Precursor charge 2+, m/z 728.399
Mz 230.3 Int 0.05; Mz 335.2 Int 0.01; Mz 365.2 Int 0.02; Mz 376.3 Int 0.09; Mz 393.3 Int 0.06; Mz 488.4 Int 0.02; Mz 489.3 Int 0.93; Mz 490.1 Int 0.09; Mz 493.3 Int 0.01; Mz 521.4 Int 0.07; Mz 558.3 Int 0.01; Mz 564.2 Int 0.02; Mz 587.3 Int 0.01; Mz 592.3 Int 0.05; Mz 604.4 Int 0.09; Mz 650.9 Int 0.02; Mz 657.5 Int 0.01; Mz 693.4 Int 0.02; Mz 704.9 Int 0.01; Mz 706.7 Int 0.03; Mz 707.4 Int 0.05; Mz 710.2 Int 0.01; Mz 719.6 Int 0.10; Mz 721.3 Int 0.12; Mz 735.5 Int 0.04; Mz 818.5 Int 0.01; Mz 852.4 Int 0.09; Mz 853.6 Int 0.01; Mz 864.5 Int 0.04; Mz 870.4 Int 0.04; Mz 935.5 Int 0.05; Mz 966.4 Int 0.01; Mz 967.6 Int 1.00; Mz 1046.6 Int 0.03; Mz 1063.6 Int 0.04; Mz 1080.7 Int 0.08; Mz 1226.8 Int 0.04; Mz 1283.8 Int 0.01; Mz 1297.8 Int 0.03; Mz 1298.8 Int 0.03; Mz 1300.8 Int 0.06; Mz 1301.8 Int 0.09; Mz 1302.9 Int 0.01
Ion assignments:
376.3 y1 +K(tmt)
489.3 y2 +L
604.4 y3 +N(deam)
735.5 y4 +M
864.5 y5 +E
935.5 y6 +A
1063.6 y7 +Q
393.3 b1 +(tmt)-Y
521.4 b2 +Q
592.3 b3 +A
721.3 b4 +E
852.4 b5 +M
967.6 b6 +N(deam)
1080.7 b7 +L
1046.6 y7-NH3
365.2 a1
719.6 prec-H2O++
853.6 b5 M+1
Proposed peptides:
1. (tmt)-YQAEMN(deam)LK(tmt) | 0.99
Mods: a TMT 6/10/11-plex tag on the N-terminus, deamidation on N6 and a TMT 6/10/11-plex tag on K8
Elemental formula: C59[13C]8H108N12[15N]2O19S
From protein: 60S ribosomal protein RL27 (PAPYR_1098, A0ABQ8UVH3)
Residues the ladder does not order: none

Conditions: Sample species: Paratrimastix pyriformis. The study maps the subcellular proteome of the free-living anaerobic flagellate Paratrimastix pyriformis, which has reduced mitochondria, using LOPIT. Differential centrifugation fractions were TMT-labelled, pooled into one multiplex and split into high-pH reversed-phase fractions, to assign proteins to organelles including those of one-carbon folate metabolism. Experimental condition: material: cells; tmt channels: differential centrifugation subcellular fractions (LOPIT). Proteolytic enzyme: trypsin. Note that the data were acquired on Orbitrap Fusion with CID fragmentation. Low-resolution MS/MS; allow 0.5 m/z on fragment masses.